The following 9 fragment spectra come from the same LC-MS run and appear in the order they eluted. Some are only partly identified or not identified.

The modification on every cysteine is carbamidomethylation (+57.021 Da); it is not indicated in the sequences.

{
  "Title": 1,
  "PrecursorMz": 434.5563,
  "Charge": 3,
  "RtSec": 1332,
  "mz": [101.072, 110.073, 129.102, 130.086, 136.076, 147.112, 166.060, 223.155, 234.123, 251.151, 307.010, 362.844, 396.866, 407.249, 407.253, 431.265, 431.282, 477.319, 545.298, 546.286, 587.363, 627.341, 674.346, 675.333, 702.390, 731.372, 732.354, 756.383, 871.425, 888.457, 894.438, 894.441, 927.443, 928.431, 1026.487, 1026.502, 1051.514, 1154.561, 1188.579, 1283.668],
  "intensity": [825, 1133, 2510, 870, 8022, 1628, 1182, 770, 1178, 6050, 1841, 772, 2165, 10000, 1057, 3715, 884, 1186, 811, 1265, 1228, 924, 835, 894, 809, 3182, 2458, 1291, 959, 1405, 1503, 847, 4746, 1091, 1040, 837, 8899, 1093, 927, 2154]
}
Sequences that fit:
  RLHYGEN(+0.98)GVQK, good
Backbone bonds with an ion: 7 of 10
Residues the ladder does not order: R1-H3, V9-Q10
Fragment ions: 101.072 (imm Q); 110.073 (imm H); 129.102 (y(1)-H2O); 130.086 (y(1)-NH3); 136.076 (imm Y); 147.112 (y(1)); 407.253 (b(3)); 431.265 (y(4)); 546.286 (y(5)); 627.341 (b(5)); 675.333 (y(6)); 732.354 (y(7)); 756.383 (b(6)); 928.431 (b(8))

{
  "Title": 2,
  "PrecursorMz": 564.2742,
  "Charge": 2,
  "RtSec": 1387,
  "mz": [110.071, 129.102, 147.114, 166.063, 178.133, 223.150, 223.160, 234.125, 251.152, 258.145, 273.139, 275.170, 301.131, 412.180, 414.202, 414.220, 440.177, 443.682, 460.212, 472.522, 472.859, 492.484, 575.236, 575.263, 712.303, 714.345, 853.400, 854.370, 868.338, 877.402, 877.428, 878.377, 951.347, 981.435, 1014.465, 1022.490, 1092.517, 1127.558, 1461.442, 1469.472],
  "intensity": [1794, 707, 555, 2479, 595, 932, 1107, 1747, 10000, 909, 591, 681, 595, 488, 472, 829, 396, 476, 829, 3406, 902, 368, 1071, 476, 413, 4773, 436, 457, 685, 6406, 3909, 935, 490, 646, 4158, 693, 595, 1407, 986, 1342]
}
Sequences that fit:
  LHYGEN(-17.03)GVQK, fair
Fragment ions: 110.071 (imm H); 129.102 (y(1)-H2O); 147.114 (y(1)); 223.160 (a(2)); 251.152 (b(2)); 258.145 (y(2)-NH3); 275.170 (y(2)); 301.131 (internal HY); 414.220 (b(3)); 714.345 (y(7)); 853.400 (b(8)); 877.402 (y(8)); 981.435 (b(9)); 1014.465 (y(9)); 1127.558 (prec)

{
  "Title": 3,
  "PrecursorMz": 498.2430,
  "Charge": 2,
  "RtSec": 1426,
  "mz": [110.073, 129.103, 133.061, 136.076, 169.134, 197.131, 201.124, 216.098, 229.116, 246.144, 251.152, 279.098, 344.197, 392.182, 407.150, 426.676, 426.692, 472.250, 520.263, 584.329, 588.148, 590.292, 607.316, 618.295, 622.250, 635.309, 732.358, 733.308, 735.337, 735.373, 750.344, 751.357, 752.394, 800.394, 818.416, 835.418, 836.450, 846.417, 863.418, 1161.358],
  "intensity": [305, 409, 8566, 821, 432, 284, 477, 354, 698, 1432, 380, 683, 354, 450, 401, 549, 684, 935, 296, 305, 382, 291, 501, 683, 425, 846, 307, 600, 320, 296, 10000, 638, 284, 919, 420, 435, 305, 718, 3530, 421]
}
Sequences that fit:
  KSQQYDLN, firm
Backbone bonds with an ion: 5 of 7
Residues the ladder does not order: K1-Q3
Fragment ions: 133.061 (y(1)); 136.076 (imm Y); 216.098 (internal SQ); 229.116 (y(2)-NH3); 246.144 (y(2)); 279.098 (internal YD); 344.197 (b(3)); 392.182 (internal YDL); 472.250 (b(4)); 607.316 (a(5)); 618.295 (b(5)-NH3); 635.309 (b(5)); 733.308 (b(6)-NH3); 750.344 (b(6)); 863.418 (b(7))

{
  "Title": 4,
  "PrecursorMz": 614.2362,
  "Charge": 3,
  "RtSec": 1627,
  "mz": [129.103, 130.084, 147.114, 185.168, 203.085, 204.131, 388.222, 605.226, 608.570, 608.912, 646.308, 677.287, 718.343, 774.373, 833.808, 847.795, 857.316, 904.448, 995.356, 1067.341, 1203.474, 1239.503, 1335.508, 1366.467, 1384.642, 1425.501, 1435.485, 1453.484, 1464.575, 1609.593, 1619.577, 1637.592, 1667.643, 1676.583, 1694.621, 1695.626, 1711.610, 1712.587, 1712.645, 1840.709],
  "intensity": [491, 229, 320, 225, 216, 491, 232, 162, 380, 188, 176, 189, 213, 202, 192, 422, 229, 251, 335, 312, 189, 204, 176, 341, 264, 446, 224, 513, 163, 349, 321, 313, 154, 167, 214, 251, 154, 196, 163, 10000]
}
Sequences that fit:
  DKMMNGGHYTYSENR, carrying a calcium ion in place of two protons (+37.947 Da) at an undetermined site, speculative
Fragment ions: 608.570 (prec-NH3+++); 677.287 (b(6)); 833.808 (b(14)++); 1335.508 (y(11)); 1840.709 (prec)

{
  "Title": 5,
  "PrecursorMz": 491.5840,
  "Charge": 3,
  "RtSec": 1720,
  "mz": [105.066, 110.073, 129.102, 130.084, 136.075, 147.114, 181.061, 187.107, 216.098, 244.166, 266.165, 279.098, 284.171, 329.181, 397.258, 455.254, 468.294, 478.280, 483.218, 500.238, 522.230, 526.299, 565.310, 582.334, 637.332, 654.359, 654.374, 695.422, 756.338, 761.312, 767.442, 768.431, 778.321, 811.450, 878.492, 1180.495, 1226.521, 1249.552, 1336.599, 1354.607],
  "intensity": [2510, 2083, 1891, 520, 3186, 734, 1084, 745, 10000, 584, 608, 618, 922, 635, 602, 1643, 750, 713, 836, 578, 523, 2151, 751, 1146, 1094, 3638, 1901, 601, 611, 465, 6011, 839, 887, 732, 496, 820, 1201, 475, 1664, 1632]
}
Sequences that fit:
  KS(+27.99)QQYDLNALHK, fair
  (+27.99)-KSQQYDLNALHK, speculative
The site of the modification is ambiguous.
Fragment ions for the first candidate: 110.073 (imm H); 129.102 (y(1)-H2O); 130.084 (y(1)-NH3); 136.075 (imm Y); 147.114 (y(1)); 284.171 (y(2)); 397.258 (y(3)); 468.294 (y(4)); 483.218 (b(4)-NH3); 500.238 (b(4)); 565.310 (y(5)-NH3); 582.334 (y(5)); 695.422 (y(6)); 761.312 (b(6)-NH3); 778.321 (b(6))

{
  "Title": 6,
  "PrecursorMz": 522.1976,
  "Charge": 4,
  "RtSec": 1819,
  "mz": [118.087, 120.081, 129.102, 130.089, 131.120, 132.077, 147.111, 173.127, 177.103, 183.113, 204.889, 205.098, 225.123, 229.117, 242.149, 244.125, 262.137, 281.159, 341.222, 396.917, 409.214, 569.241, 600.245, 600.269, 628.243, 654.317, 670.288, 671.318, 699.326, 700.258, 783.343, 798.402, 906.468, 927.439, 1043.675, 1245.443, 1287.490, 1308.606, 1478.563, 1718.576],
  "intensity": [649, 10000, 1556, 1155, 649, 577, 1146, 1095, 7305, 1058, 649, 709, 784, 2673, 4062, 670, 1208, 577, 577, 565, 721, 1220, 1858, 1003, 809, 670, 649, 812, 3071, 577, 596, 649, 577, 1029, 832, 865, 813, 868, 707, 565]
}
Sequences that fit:
  GFNCESKPEAEETCFDK with a potassium ion in place of a proton (+37.956 Da); the site is not settled, good
Fragment ions: 120.081 (imm F); 129.102 (y(1)-H2O); 147.111 (y(1)); 177.103 (a(2)); 205.098 (b(2)); 244.125 (y(2)-H2O); 262.137 (y(2)); 409.214 (y(3)); 569.241 (y(4)); 670.288 (y(5)); 700.258 (b(12)-NH3++); 1245.443 (y(10)-H2O); 1287.490 (b(11)); 1478.563 (y(12))

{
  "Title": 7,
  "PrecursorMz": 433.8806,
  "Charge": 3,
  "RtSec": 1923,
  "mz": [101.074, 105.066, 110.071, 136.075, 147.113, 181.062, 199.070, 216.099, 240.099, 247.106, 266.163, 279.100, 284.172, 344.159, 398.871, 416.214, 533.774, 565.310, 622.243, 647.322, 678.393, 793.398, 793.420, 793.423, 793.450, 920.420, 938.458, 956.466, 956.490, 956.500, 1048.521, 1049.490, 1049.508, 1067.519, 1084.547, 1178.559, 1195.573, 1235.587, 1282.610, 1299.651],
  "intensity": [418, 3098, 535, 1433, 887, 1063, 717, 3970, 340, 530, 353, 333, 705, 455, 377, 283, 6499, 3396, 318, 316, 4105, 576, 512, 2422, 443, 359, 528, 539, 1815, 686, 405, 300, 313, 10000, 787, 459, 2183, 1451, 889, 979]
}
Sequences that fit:
  SQQYDLN(-17.03)ALHK, fair
Fragment ions: 110.071 (imm H); 136.075 (imm Y); 147.113 (y(1)); 199.070 (b(2)-NH3); 216.099 (b(2)); 266.163 (y(2)-H2O); 279.100 (internal YD); 284.172 (y(2)); 344.159 (b(3)); 533.774 (y(9)-H2O++); 565.310 (y(5)); 622.243 (b(5)); 678.393 (y(6)); 793.420 (y(7)); 938.458 (y(8)-H2O); 956.490 (y(8)); 1067.519 (y(9)-NH3); 1084.547 (y(9)); 1195.573 (y(10)-NH3)

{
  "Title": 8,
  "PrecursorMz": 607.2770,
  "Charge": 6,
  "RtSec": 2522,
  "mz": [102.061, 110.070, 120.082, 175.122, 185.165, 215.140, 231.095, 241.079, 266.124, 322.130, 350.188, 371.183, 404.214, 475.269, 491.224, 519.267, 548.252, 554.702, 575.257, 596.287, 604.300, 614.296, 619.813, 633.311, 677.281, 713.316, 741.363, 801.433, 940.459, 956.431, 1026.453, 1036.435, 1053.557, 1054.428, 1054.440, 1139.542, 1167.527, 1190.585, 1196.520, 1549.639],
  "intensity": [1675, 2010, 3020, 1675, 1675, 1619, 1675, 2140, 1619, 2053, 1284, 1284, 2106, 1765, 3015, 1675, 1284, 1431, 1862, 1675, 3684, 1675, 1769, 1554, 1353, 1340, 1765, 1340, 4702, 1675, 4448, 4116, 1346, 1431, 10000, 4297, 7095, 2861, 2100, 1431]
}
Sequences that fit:
  HQHGS(+27.99)HGGLDIVIIEEEDDSDHHLAQHLSNDR, speculative
  HQHGSHGGLDIVIIEEEDDS(+27.99)DHHLAQHLSNDR, speculative
The site of the modification is ambiguous.
Fragment ions for the first candidate: 110.070 (imm H); 175.122 (y(1)); 266.124 (b(2)); 371.183 (y(6)++); 491.224 (y(4)); 575.257 (b(11)-H2O++); 604.300 (y(5)); 741.363 (y(6)); 940.459 (y(8)); 1026.453 (a(10)); 1036.435 (b(10)-H2O); 1053.557 (y(9)); 1054.440 (b(10)); 1167.527 (b(11)); 1190.585 (y(10))

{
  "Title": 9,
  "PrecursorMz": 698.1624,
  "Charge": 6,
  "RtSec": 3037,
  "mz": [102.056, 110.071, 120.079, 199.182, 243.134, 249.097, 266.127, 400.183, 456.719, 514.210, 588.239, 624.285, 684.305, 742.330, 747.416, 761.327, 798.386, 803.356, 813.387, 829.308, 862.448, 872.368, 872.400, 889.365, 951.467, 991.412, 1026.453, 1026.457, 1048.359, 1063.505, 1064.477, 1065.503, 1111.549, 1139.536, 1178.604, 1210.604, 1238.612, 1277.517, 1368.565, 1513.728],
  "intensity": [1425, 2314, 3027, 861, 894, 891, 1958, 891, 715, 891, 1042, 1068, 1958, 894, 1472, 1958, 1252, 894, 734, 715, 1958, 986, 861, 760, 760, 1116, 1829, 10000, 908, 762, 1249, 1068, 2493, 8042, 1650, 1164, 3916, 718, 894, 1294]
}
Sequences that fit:
  HQHGSHGGLDIVIIEEEDDSDHHLAQHLSNDRNPLFT isolated at M+1, tentative
  HQHGSHGGLDIVIIEEEDDSDHHLAQHLSN(+0.98)DRNPLFT, speculative
Fragment ions for the first candidate: 102.056 (y(1)-H2O); 110.071 (imm H); 120.079 (imm F); 243.134 (internal IE); 249.097 (b(2)-NH3); 266.127 (b(2)); 684.305 (b(6)); 747.416 (y(6)); 862.448 (y(7)); 1026.453 (b(10)); 1063.505 (y(9)); 1111.549 (a(11)); 1139.536 (b(11)); 1238.612 (b(12)); 1513.728 (y(26)-H2O++)

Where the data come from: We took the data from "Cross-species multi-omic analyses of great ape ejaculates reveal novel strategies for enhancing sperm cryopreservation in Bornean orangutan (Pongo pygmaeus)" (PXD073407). Organisms in this study: Pan troglodytes and Pongo pygmaeus. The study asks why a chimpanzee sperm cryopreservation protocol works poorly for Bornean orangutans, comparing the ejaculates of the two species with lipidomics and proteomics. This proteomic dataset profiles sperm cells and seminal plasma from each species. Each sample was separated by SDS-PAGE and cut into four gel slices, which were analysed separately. The sample: material: seminal plasma. The sample was digested using trypsin. Instrument = Orbitrap Fusion.